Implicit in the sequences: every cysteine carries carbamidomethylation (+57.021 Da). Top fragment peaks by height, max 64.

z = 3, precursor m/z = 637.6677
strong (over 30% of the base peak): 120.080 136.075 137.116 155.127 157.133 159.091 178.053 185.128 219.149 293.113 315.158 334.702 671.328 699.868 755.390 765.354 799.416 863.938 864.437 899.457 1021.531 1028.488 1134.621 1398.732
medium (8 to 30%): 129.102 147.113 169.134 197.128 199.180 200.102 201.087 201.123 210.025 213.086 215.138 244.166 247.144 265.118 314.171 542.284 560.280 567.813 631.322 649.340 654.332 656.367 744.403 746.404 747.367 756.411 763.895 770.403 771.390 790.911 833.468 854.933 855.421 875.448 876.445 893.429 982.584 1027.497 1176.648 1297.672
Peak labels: 155.127 = y1, 315.158 = y2, 542.284 = y4, 671.328 = y5, 770.403 = y6, 1021.531 = y8, 1134.621 = y9, 567.813 = y9²⁺, 1297.672 = y10, 649.340 = y10²⁺, 1398.732 = y11, 699.868 = y11²⁺, 763.895 = y12²⁺, 799.416 = y13²⁺, 863.938 = y14²⁺, 899.457 = y15²⁺, 185.128 = b2, 314.171 = b3, 137.116 = y1-H2O, 755.390 = y12-NH3²⁺, 790.911 = y13-NH3²⁺, 854.933 = y14-H2O²⁺, 855.421 = y14-NH3²⁺, 157.133 = a2, 200.102 = internal AQ, 201.087 = internal AE, 265.118 = internal TY, 136.075 = imm(Y), 864.437 = y14²⁺+i
Putative IDs: {"LAEAQTYLDK(+8)VENICK(+8)": "very high"}
Formula: C70[13C]12H135N17[15N]4O28S
Intensity explained: 58%
Cleavages seen: 13 of 15
Protein's organism: Homo sapiens

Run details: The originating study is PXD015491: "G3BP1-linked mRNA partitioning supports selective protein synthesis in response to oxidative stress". organism=Homo sapiens. Conditions of this sample: strain: PC-3; material: cells; extract: streptavidin pull-down of APEX-biotinylated proteins; silac mix: light empty-vector APEX control and heavy APEX-G3BP1. Proteins were proteolysed with trypsin. Fragmentation was carried out by HCD, with Orbitrap Fusion Lumos as the instrument.